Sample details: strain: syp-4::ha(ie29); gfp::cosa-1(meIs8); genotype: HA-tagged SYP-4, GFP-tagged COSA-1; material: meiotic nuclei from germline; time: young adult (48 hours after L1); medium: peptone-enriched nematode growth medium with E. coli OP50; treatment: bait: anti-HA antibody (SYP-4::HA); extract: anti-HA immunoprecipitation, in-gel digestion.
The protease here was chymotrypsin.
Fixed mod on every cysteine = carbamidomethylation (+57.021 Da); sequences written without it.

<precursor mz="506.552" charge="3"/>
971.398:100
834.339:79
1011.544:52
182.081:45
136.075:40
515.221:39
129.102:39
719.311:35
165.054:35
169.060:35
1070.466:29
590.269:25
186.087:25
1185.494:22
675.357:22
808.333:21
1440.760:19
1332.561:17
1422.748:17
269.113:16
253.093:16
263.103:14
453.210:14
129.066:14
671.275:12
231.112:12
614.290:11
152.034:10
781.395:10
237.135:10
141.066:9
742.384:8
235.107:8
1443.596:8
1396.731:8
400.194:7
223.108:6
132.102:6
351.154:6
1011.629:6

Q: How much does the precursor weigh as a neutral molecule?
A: Multiplying (m/z − 1.00728) by 3 gives a neutral mass of 1516.634 Da.

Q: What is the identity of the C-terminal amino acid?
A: Tyrosine (Y).

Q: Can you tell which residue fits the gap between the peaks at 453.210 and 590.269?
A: Gap: 137.059 | Match: histidine (H) | Residue mass: 137.059

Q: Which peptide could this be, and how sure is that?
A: GQFDVHDEHDRY
Confidence: firm, 99%
Competing matches: none

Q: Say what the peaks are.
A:
136.075 → imm. Y
169.060 → b2-NH3
182.081 → y1
186.087 → b2
235.107 → int FD-CO
237.135 → int VH
253.093 → int HD
263.103 → int FD
351.154 → y5-H2O^2+
453.210 → y3
590.269 → y4
719.311 → y5
834.339 → y6
971.398 → y7
1070.466 → y8
1185.494 → y9
1332.561 → y10
1443.596 → y11-NH3

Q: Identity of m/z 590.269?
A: The peak at m/z 590.269 is the ion y4, which here means the last 4 residues (HDRY), charge 1+.

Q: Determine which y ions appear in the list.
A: y1, y3, y4, y5, y6, y7, y8, y9 and y10.

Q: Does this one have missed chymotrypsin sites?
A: Count: 1. Location: after F3.

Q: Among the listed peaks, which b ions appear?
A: b2.